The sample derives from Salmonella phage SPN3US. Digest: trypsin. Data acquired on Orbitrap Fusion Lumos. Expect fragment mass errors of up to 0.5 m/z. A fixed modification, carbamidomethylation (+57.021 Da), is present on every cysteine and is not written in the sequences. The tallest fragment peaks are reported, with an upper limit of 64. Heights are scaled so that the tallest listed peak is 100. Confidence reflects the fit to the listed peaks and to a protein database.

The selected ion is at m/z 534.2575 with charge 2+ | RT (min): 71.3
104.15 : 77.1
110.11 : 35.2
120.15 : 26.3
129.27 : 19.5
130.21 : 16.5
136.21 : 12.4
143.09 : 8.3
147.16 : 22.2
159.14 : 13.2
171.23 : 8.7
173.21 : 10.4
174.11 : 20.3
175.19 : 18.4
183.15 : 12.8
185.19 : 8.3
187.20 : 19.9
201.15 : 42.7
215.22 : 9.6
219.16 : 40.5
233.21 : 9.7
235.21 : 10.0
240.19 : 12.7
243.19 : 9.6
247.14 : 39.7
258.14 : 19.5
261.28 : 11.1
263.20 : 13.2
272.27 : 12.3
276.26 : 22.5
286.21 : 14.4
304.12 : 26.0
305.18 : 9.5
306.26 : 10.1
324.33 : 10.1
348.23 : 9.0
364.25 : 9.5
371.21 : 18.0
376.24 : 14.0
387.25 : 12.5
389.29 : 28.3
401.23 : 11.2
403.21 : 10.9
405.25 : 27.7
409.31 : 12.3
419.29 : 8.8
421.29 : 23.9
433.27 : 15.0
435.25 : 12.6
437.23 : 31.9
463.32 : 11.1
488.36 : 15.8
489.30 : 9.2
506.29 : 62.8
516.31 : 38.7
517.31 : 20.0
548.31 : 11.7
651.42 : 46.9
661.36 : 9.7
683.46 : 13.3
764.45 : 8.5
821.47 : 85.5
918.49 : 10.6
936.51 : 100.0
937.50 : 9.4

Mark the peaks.
147.16 y1
276.26 y2
389.29 y3
651.42 y5
764.45 y6
821.47 y7
936.51 y8
247.14 b2
304.12 b3
258.14 y2-H2O
918.49 y8-H2O
286.21 b3-H2O
661.36 b6-H2O
219.16 a2
120.15 F immonium
937.50 y8 M+1

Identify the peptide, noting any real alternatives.
1. MDGLDFLEK (prob. 0.99)

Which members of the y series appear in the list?
y1, y2, y3, y5, y6, y7 and y8.

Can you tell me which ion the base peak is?
The identity of the m/z 936.51 peak is y8: the last 8 residues (DGLDFLEK), charge 1+.

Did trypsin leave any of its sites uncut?
None present.